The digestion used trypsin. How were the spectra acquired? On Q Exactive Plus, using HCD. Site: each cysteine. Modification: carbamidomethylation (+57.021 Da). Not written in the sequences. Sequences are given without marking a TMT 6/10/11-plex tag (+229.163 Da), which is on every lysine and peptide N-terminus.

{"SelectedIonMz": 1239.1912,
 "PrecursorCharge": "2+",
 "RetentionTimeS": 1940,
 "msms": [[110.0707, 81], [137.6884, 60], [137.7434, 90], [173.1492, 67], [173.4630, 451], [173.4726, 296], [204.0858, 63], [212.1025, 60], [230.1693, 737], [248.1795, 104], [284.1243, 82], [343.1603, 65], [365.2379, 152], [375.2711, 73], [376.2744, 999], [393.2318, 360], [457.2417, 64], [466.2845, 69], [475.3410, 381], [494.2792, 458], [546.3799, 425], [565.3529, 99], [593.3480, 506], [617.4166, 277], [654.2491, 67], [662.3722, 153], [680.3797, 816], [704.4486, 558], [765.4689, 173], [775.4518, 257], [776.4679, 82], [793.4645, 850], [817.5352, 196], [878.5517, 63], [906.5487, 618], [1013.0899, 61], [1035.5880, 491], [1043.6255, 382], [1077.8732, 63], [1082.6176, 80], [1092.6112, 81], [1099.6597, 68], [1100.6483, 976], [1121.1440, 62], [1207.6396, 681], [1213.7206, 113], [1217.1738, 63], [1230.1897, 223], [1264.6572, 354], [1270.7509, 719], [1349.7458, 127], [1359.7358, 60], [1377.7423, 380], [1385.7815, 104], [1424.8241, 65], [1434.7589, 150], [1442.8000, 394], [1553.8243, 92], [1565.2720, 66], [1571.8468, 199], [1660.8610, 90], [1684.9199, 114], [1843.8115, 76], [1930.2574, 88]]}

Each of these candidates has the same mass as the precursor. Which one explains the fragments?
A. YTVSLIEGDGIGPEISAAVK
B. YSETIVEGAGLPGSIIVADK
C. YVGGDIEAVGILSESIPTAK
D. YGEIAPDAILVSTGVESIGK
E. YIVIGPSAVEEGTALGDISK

The answer is A.

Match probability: 99%
Matched peaks: 376.2744 y1; 1100.6483 y9; 793.4645 b5; 680.3797 b4; 230.1693 cleaved tag; 1270.7509 y11; 1207.6396 b9; 906.5487 b6; 704.4486 y5; 593.3480 b3; 1035.5880 b7; 494.2792 b2; 546.3799 y3; 1442.8000 y13; 1043.6255 y8; 475.3410 y2; 1377.7423 b11; 393.2318 b1; 1264.6572 b10; 617.4166 y4; 775.4518 b5-18; 1230.1897 prec-18(2+); 1571.8468 y14; 817.5352 y6; 765.4689 a5; 662.3722 b4-18; 365.2379 a1; 1434.7589 b12; 1349.7458 a11; 1684.9199 y15; 1385.7815 y12; 565.3529 a3; 1553.8243 y14-18; 1660.8610 b14; 284.1243 internal GPE; 1092.6112 b8; 466.2845 a2; 343.1603 internal GDGI; 878.5517 a6; 1359.7358 b11-18